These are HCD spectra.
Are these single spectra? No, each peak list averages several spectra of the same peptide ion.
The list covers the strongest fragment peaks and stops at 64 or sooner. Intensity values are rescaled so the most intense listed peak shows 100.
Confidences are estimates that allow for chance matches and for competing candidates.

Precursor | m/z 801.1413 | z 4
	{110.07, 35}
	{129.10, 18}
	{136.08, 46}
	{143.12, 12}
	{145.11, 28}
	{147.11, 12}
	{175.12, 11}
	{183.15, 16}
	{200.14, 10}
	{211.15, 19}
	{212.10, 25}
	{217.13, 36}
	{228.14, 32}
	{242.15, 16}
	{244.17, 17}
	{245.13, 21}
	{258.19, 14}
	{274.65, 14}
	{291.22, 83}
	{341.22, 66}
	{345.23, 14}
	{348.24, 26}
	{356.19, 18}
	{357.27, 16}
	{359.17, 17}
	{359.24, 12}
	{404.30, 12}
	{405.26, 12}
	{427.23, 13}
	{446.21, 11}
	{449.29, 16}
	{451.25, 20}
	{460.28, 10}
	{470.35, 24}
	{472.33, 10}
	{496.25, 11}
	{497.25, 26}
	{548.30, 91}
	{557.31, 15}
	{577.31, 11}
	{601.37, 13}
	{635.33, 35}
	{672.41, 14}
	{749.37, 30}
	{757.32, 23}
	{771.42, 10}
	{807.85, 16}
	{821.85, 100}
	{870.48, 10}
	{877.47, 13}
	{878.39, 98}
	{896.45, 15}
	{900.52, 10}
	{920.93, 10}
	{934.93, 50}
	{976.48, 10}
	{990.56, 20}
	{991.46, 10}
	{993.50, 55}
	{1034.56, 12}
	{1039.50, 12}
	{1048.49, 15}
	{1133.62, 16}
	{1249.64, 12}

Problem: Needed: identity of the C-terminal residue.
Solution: Lysine (K).

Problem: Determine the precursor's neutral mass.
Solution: 3200.536 Da, from (m/z − 1.00728) × 4.

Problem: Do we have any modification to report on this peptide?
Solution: Yes. The peptide carries the following: an iTRAQ 4-plex tag on the N-terminus, carbamidomethylation on C6, carbamidomethylation on C24 and an iTRAQ 4-plex tag on K25.

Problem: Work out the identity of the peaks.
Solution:
110.07: Imm-H
145.11: whole tag
183.15: int(IP-28)
200.14: int(IN-28)
211.15: int(IP)
217.13: int(PF-28)
228.14: int(IN)
245.13: int(PF)
258.19: b(1)
274.65: y(3)^2+
291.22: y(1)
341.22: int(IIN)
345.23: b(2)
359.17: int(PFN)
446.21: int(PFNS)
451.25: y(2)
497.25: y(7)^2+
548.30: y(3)
557.31: b(4)
635.33: y(4)
749.37: y(5)
757.32: b(12)^2+
821.85: b(13)^2+
878.39: b(14)^2+
896.45: y(6)
934.93: b(15)^2+
976.48: y(7)-17
993.50: y(7)
1048.49: b(17)^2+

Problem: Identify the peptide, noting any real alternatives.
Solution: [iTRAQ4plex]-LSPDNC[Carbamidomethyl]ESDVDHELIINIPFNSPC[Carbamidomethyl]K[iTRAQ4plex]
Reliability: near certain